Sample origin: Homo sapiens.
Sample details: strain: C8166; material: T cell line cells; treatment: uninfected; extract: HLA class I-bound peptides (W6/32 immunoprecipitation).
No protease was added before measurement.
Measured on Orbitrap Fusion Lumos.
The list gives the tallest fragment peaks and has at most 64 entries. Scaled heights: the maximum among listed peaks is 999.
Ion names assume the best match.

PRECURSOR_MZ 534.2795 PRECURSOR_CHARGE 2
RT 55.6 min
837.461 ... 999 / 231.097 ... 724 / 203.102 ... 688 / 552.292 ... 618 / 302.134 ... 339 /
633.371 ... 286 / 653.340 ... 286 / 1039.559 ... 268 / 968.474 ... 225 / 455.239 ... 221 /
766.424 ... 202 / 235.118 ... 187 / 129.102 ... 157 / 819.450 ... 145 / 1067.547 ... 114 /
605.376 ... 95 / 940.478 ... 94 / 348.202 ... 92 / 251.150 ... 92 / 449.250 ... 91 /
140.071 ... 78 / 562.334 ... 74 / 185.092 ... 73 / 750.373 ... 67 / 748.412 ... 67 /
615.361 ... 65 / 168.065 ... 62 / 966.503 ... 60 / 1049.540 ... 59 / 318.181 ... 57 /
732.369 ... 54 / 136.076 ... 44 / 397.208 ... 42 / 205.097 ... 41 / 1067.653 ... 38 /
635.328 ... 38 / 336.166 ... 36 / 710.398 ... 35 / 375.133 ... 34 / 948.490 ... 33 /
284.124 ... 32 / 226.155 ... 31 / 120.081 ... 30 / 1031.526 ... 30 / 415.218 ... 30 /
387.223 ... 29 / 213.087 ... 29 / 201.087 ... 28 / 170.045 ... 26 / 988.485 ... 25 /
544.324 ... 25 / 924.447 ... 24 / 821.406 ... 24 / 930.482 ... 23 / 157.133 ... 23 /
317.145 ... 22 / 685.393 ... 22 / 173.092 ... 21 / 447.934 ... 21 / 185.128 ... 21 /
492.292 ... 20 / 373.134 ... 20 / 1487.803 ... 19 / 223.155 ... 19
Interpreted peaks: y1 at 205.097 | y2 at 318.181 | y3 at 455.239 | y4 at 552.292 | y5 at 653.340 | y6 at 766.424 | y7 at 837.461 | y8 at 966.503 | b2 at 231.097 | b3 at 302.134 | b4 at 415.218 | b7 at 750.373 | y5-H2O at 635.328 | y6-H2O at 748.412 | y7-H2O at 819.450 | y8-H2O at 948.490 | b2-H2O at 213.087 | b3-H2O at 284.124 | b4-H2O at 397.208 | b7-H2O at 732.369 | a2 at 203.102 | a4 at 387.223 | parent at 1067.547 | internal AL-CO at 157.133 | internal EA-CO at 173.092 | internal AL at 185.128 | internal EA at 201.087 | internal HI-CO at 223.155 | internal PH at 235.118 | internal HI at 251.150 | internal TPH at 336.166 | internal PHI at 348.202 | internal LTPH at 449.250
Peptide: TEALTPHIW, secure
Mods: none
Elemental formula: C50H74N12O14
Monoisotopic mass: 1066.5447 Da
Explained intensity: 73%
Neutral mass: 1066.544 Da